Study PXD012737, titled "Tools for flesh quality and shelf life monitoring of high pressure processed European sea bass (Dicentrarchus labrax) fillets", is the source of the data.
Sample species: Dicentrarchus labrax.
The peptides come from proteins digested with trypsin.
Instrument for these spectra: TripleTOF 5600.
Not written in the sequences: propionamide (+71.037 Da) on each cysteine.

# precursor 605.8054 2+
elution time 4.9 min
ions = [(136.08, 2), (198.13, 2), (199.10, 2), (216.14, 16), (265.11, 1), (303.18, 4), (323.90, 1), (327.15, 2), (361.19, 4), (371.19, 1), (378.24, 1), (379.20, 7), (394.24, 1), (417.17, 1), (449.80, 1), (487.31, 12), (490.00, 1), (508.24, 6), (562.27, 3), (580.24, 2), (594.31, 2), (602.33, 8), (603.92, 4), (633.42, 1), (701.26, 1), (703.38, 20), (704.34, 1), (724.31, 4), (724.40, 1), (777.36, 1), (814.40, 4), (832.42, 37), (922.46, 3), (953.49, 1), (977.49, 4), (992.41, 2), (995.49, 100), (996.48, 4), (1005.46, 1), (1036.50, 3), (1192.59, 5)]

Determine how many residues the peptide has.
It has 10 residues.

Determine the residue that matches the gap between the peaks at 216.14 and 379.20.
A difference of 163.06 is observed; it matches tyrosine (Y), residue mass 163.06.

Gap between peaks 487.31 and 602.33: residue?
The spacing of 115.02 matches aspartate (D), whose residue mass is 115.03.

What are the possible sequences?
SKYETDAIQR (prob. 0.99)

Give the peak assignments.
303.18 y2 | 487.31 y4 | 602.33 y5 | 703.38 y6 | 832.42 y7 | 995.49 y8 | 216.14 b2 | 379.20 b3 | 508.24 b4 | 724.31 b6 | 1036.50 b9 | 814.40 y7-18 | 977.49 y8-18 | 361.19 b3-18 | 777.36 b7-18 | 136.08 imm(Y)